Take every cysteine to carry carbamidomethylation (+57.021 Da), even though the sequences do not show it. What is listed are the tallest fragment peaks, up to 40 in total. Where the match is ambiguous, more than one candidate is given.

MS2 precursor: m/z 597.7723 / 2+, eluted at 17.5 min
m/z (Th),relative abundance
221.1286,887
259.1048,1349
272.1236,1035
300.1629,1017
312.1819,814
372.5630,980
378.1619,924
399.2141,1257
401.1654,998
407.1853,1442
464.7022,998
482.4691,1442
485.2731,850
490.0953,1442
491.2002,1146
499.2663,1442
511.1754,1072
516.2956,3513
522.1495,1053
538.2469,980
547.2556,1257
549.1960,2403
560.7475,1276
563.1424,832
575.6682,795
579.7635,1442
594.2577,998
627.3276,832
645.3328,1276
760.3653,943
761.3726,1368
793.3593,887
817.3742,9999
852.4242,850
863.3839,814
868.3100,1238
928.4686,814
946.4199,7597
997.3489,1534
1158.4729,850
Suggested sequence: TFEGDEGAAAAR
Est. probability: 99%
Modified residues: none
Formula: C49H75N15O20
Precursor mass error: -1.0 ppm
Backbone bonds with an ion: 6 of 11
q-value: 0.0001
Source protein: CTP synthase (pyrG, B8GW64)
Termini: one end was not made by the enzyme
Residues whose order the peaks leave open: G7-R12
Annotated peaks:
  516.2956 y6
  645.3328 y7
  760.3653 y8
  817.3742 y9
  946.4199 y10
  547.2556 y11 2+
  378.1619 b3
  300.1629 y3-NH3
  499.2663 y6-NH3
  627.3276 y7-H2O
  464.7022 y10-H2O 2+
  538.2469 y11-H2O 2+
  221.1286 a2

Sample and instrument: Derived from Caulobacter vibrioides NA1000. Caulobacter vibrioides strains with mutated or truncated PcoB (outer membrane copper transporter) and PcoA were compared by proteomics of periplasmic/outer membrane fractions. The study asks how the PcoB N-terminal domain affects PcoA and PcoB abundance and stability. Conditions of this sample: strain: NA1000; medium: PYE. Digested with trypsin. Tandem mass spectra were obtained on timsTOF Pro.